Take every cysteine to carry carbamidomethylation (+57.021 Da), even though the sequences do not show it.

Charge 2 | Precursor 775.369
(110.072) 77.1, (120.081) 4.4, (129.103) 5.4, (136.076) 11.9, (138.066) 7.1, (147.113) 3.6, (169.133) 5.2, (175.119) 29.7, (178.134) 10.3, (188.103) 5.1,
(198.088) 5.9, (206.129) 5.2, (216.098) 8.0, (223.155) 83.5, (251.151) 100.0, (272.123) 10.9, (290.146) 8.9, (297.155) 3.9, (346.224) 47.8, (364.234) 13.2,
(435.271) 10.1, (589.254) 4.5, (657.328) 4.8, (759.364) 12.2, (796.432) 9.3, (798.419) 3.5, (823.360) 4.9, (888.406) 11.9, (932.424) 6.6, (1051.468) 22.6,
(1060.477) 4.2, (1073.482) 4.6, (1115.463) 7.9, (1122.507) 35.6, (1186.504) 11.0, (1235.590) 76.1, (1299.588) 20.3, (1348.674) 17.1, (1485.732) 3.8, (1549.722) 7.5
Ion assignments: 175.119 [y1] | 290.146 [y2] | 823.360 [y7] | 1115.463 [y9] | 1186.504 [y10] | 1299.588 [y11] | 251.151 [b2] | 364.234 [b3] | 435.271 [b4] | 798.419 [b7] | 589.254 [y5-64] | 759.364 [y7-64] | 888.406 [y8-64] | 1051.468 [y9-64] | 1122.507 [y10-64] | 1235.590 [y11-64] | 1348.674 [y12-64] | 346.224 [b3-18] | 223.155 [a2] | 1549.722 [precursor] | 110.072 [immonium H] | 136.076 [immonium Y]
Call: HLLAYEAVSM(ox)EDR
Match probability: 99%
Other contenders: none close
Modified residues: oxidation on M10
Formula: C66H104N18O23S
Share of listed intensity explained: 85%
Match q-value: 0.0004

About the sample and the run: Organisms in this study: Spodoptera frugiperda and Trichoplusia ni. Conditions of this sample: strain: Sf21; material: cells; extract: tryptic peptides, high pH reversed-phase prefractionated; method: MaxQuant Andromeda peak list, HCD FTMS. The peptides result from digestion with trypsin. Where isotope peaks gave a fragment's charge, it was converted to its singly charged m/z.